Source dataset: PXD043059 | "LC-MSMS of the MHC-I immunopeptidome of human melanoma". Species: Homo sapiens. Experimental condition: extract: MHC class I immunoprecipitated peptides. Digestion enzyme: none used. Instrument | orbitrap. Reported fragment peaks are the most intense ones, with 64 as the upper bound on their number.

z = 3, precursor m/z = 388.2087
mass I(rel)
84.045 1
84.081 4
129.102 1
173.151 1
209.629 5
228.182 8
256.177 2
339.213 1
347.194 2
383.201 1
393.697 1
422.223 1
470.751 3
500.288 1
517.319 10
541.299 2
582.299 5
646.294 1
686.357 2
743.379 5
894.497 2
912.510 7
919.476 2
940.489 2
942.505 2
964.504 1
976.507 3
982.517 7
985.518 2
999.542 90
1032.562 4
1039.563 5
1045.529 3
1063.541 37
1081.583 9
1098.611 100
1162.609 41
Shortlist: unidentified
Precursor neutral mass: 1161.604 Da